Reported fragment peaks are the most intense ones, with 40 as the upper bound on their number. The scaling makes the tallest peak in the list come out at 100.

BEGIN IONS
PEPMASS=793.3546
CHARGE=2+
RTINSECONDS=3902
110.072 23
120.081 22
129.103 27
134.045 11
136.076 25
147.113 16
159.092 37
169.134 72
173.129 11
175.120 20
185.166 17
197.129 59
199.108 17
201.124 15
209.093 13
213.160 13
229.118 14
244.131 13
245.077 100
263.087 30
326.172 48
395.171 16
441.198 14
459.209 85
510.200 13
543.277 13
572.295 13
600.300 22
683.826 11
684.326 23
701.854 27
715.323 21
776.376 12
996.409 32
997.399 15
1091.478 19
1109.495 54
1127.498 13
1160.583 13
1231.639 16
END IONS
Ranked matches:
  EPWDGKDGELPVED - 0.90
Elemental formula: C69H100N16O27
Calculated mass: 1584.6944 Da
Precursor error: +0.2 ppm
Explained intensity: 66%
Bonds covered: 4 of 13
Taxon: Mus musculus
Measured neutral mass: 1584.695 Da
Annotation:
134.045,y1
263.087,y2
459.209,y4
572.295,y5
1127.498,b10
245.077,y2-H2O
441.198,y4-H2O
209.093,b2-H2O
395.171,b3-H2O
510.200,b4-H2O
996.409,b9-H2O
997.399,b9-NH3
1109.495,b10-H2O
199.108,a2
169.134,internal PV-CO
197.129,internal PV
201.124,internal VE-CO
229.118,internal VE
244.131,internal KD
326.172,internal PVE
159.092,imm. W

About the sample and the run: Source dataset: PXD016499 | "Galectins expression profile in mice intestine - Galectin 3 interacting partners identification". The material is from Mus musculus. Experimental condition: strain: C57BL/6; material: jejunum enterocytes. Cleavage enzyme: trypsin. The method of fragmentation was HCD.